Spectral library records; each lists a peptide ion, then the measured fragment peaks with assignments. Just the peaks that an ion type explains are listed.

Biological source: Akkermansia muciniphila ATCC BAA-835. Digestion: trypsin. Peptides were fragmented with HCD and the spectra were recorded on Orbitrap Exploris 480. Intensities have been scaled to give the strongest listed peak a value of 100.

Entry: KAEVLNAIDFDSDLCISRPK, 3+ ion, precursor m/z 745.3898
120.08|38[imm F] 129.10|36[y(1)-H2O+]
229.12|9[EV internal] 235.11|12[DF-CO internal]
244.17|12[y(2)+] 263.10|14[DF internal]
299.17|11[LNA internal] 300.15|7[AEV internal]
329.18|7[b(3)+] 363.71|11[b(7)++]
378.13|12[DFD internal] 400.26|11[y(3)+]
408.74|14[y(7)++] 428.25|20[b(4)+]
487.30|40[y(4)+] 509.77|12[y(9)++]
541.33|19[b(5)+] 600.38|34[y(5)+]
640.82|10[y(11)++] 655.38|17[b(6)+]
703.39|100[y(6)+] 709.39|13[b(7)-NH3+]
726.42|51[b(7)+] 739.38|8[p-H2O+++]
790.40|8[y(14)++] 816.48|41[y(7)+]
839.50|31[b(8)+] 847.41|10[y(15)++]
903.96|11[y(16)++] 931.50|31[y(8)+]
954.53|51[b(9)+] 1018.01|10[y(18)++]
1018.53|42[y(9)+] 1053.53|9[y(19)++]
1101.59|8[b(10)+] 1133.56|31[y(10)+]
1216.61|9[b(11)+] 1280.63|16[y(11)+]
1395.66|29[y(12)+] 1418.69|18[b(13)+]
Confidence: firm, 99%

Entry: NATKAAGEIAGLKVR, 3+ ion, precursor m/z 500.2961
158.09|32[a(2)+] 175.12|36[y(1)+]
186.09|17[b(2)+] 286.70|17[y(5)++]
322.22|27[y(6)++] 329.15|8[AAGE internal]
378.76|15[y(7)++] 385.26|17[y(3)-NH3+]
402.28|22[y(3)+] 462.28|13[y(14)+++]
471.79|10[y(9)++] 494.29|9[p-H2O+++]
494.62|14[p-NH3+++] 498.34|28[y(4)-NH3+]
507.31|24[y(10)++] 515.37|12[y(4)+]
542.83|37[y(11)++] 572.39|82[y(5)+]
606.87|29[y(12)++] 643.43|100[y(6)+]
657.40|29[y(13)++] 743.37|47[b(8)+]
756.51|18[y(7)+] 856.46|8[b(9)+]
942.57|14[y(9)+] 1013.61|13[y(10)+]
1084.65|17[y(11)+]
Confidence: firm, 99%

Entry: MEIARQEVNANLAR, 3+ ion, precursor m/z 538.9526
102.06|7[imm E] 104.05|33[imm M]
175.12|14[y(1)+] 215.14|7[EI-CO internal]
233.10|29[a(2)+] 243.13|4[EI internal]
246.16|4[y(2)+] 261.09|26[b(2)+]
359.24|4[y(3)+] 429.71|3[b(7)++]
473.28|10[y(4)+] 544.32|13[y(5)+]
585.82|6[y(10)++] 612.83|4[y(11)-NH3++]
621.34|40[y(11)++] 641.34|4[y(6)-NH3+]
658.36|32[y(6)+] 669.37|16[y(12)-NH3++]
677.88|100[y(12)++] 733.40|9[y(13)-H2O++]
733.89|14[y(13)-NH3++] 742.40|68[y(13)++]
757.43|6[y(7)+] 858.41|17[b(7)+]
957.49|5[b(8)+] 1014.53|4[y(9)+]
Confidence: firm, 99%

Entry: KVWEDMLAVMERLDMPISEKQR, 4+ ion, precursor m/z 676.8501
102.05|9[imm E] 104.05|25[imm M]
159.09|22[imm W] 175.12|11[y(1)+]
185.13|7[LA internal] 211.14|9[b(2)-NH3+]
228.17|12[b(2)+] 286.16|8[y(2)-NH3+]
316.13|7[WE internal] 324.18|15[y(5)++]
429.25|27[y(7)++] 431.27|15[y(3)+]
494.77|12[y(8)++] 560.32|14[y(4)+]
647.35|100[y(5)+] 658.32|11[b(5)+]
672.59|14[p-NH3++++] 751.39|11[y(12)++]
760.43|19[y(6)+] 789.36|23[b(6)+]
816.91|41[y(13)++] 826.41|9[y(20)+++]
850.42|8[b(14)-NH3++] 857.49|23[y(7)+]
858.93|59[b(14)++] 866.45|41[y(14)++]
893.47|9[y(15)-NH3++] 901.97|72[y(15)++]
924.45|48[b(15)++] 958.51|26[y(16)++]
973.48|17[b(8)+] 988.53|13[y(8)+]
1024.02|12[y(17)++] 1081.55|31[y(18)++]
1146.07|25[y(19)++]
Confidence: firm, 99%

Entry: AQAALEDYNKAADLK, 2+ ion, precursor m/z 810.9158
129.10|32[y(1)-H2O+] 130.09|13[y(1)-NH3+]
147.11|34[y(1)+] 183.08|30[b(2)-NH3+]
200.10|100[b(2)+] 260.20|55[y(2)+]
271.14|97[b(3)+] 325.15|16[b(4)-NH3+]
342.18|50[b(4)+] 375.22|13[y(3)+]
446.26|14[y(4)+] 455.26|16[b(5)+]
517.30|23[y(5)+] 640.33|22[y(11)++]
675.85|30[y(12)++] 711.37|56[y(13)++]
759.44|16[y(7)+] 766.40|19[y(14)-H2O++]
766.89|20[y(14)-NH3++] 775.39|14[y(14)++]
801.92|32[p-H2O++] 802.41|22[p-NH3++]
922.51|31[y(8)+] 1037.53|54[y(9)+]
1148.57|12[y(10)-H2O+] 1166.57|97[y(10)+]
1279.65|60[y(11)+] 1350.69|38[y(12)+]
1361.64|36[b(13)+] 1421.72|50[y(13)+]
Confidence: firm, 99%